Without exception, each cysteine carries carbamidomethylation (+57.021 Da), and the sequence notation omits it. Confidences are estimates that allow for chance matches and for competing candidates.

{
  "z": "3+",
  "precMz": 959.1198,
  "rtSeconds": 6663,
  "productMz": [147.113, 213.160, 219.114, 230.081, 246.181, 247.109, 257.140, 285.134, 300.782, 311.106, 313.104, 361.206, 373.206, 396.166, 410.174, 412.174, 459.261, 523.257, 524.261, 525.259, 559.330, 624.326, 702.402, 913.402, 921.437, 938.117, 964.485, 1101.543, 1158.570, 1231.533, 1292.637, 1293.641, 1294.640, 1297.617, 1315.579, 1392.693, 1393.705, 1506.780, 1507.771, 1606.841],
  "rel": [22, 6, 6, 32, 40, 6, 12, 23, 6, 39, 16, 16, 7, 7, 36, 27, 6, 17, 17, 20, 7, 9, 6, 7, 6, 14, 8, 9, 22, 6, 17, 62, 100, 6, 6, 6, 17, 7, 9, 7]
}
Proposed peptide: HFEQM[Oxidation]KDDAIVCNIGHFDVEIDVK
Assignment confidence: probable
Mods: oxidation on M5 | Explained intensity: 26% | Bonds covered: 9 of 23 | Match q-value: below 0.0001 | Order not fixed by the main ion series: H1-F2, E3-I10, V11-I14, F17-D18, V19-I21
Assigned peaks: y1+ 147.11, y2+ 246.18, y3+ 361.21, y6+ 702.40, y8+ 964.49, y9+ 1101.54, y10+ 1158.57, b2+ 285.13, b10+ 1231.53, b22++ 1315.58, b3-H2O+ 396.17, a2+ 257.14

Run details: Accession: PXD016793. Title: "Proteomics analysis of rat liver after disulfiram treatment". The sample analysed here came from Rattus norvegicus. Conditions of this sample: strain: Sprague-Dawley; material: liver; treatment: none (standard diet alone); dose: 0 mg/kg body weight; medium: standard diet; time: 12 weeks. Protein digestion was performed with trypsin. For these measurements the instrument was Q Exactive and fragmentation was done by HCD.